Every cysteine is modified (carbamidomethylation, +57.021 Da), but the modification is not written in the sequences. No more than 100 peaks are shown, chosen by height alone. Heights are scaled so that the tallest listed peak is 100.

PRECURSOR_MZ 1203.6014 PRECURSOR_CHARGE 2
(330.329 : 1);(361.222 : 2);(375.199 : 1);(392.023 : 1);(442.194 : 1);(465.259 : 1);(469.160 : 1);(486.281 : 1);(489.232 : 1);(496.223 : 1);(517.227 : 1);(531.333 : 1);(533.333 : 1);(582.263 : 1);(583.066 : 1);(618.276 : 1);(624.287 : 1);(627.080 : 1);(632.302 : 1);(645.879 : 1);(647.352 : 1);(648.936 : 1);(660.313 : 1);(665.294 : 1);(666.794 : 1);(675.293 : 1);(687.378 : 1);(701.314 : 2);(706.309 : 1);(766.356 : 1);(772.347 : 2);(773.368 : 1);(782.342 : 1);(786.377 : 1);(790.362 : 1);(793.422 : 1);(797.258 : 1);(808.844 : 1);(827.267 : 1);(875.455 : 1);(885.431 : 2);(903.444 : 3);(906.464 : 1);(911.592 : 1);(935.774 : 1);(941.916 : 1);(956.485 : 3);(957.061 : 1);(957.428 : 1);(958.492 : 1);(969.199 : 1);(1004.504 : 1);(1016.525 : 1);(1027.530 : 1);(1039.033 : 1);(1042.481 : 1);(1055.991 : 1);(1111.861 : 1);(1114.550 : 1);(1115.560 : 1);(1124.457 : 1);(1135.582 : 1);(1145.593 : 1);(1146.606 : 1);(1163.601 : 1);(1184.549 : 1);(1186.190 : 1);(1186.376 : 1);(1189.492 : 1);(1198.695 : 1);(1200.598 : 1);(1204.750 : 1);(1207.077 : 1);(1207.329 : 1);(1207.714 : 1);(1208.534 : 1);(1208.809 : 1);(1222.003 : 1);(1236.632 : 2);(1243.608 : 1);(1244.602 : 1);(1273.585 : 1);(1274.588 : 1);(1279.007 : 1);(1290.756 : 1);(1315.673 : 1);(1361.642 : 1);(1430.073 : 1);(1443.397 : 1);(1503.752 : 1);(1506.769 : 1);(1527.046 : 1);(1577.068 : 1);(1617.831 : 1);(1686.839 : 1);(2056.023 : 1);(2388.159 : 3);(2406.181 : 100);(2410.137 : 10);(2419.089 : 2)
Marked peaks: 361.22 is y3, 531.33 is y5, 793.42 is y7, 956.49 is y8, 1027.53 is y9, 1114.55 is y10, 1243.61 is y11, 1503.75 is y13, 517.23 is b6, 618.28 is b7, 790.36 is b9, 903.44 is b10, 1163.60 is b12, 442.19 is b5-H2O, 701.31 is b8-H2O, 772.35 is b9-H2O, 885.43 is b10-H2O, 1145.59 is b12-H2O, 1361.64 is b14-H2O, 489.23 is a6, 875.46 is a10, 2406.18 is prec, 1115.56 is y10+i, 1146.61 is b12-H2O+i, 1244.60 is y11+i
Candidate sequences:
1. SGVSEGTTAIFLESAYFDAVSVR - 0.90
PTMs: none
Elemental formula: C107H164N26O37
Cleavages seen: 11 of 22
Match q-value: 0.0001
Species: Flavobacterium johnsoniae
Order not shown by the fragments: S1-G6, T8-A9, F11-L12, F17-D18, A19-V20, S21-R23

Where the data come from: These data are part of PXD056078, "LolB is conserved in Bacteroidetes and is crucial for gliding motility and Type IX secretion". In terms of species, the sample is from Flavobacterium johnsoniae. The digesting enzyme was trypsin. The peptides were measured on timsTOF Pro.